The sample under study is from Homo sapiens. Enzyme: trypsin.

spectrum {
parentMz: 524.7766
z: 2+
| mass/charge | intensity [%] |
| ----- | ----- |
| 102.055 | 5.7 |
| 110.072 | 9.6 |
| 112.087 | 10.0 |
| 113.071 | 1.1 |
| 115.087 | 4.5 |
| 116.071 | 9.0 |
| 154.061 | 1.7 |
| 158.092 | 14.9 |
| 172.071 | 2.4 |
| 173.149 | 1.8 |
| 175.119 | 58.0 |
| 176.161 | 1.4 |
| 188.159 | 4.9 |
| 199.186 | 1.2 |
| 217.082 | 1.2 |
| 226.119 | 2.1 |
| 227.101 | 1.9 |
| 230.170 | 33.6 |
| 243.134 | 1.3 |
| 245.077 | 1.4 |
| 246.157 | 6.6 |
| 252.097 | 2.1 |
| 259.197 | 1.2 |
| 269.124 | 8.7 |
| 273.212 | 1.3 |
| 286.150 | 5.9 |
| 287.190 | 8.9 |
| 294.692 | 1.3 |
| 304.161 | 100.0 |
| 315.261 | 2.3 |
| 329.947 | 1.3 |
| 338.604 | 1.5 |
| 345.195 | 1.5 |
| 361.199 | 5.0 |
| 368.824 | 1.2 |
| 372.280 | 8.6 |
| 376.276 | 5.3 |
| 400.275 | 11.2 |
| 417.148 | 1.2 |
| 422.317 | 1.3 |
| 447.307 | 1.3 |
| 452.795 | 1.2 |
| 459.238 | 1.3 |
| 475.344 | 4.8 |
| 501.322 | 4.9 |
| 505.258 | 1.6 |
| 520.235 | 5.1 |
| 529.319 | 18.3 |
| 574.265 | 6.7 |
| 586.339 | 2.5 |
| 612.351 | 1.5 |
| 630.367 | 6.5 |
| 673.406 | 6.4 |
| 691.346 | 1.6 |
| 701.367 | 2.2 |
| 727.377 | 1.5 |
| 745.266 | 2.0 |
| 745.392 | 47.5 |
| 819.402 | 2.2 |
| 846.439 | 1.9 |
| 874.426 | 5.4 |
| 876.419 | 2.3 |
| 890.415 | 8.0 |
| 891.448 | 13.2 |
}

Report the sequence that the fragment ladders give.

A neutral mass of 1047.539 Da follows from the precursor at m/z 524.7766 with charge 2+.

From the C-terminus, the y series, with water plus one proton (19.018) as its origin:
y1 175.119: +156.101 = R
y2 304.161: +129.042 = E
y4 520.235: +216.074 = a gap that fits D + T, or E + S (order open)
Remaining mass between the last y ion and MH+: 528.31 = a gap that fits L/I + W, after taking off the terminal +229.16 (order open)

b ions, from the N-terminus, starting at a proton (1.007):
b1 287.190: +286.183 = G with the terminal +229.16
b2 400.275: +113.085 = L/I
b3 529.319: +129.044 = E
b4 630.367: +101.048 = T
b5 745.392: +115.025 = D
b6 874.426: +129.034 = E
From the final b ion to the full peptide (MH+, water subtracted): 156.11 = R

The matching sequence is [TMT6plex]-GLETDER, which has a calculated mass of 1047.540 Da. The ladders do not distinguish L from I.

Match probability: 0.95
Identified fragments: imm(E) 102.055; imm(R-NH3) 112.087; y1-NH3 158.092; y1 175.119; int(TD) 217.082; intact tag 230.170; int(LE) 243.134; int(DE) 245.077; a1 259.197; y2-H2O 286.150; b1 287.190; y2 304.161; a2 372.280; b2 400.275; a3 501.322; y4 520.235; b3 529.319; b4-H2O 612.351; b4 630.367; b5-H2O 727.377; b5 745.392; a6 846.439; b6 874.426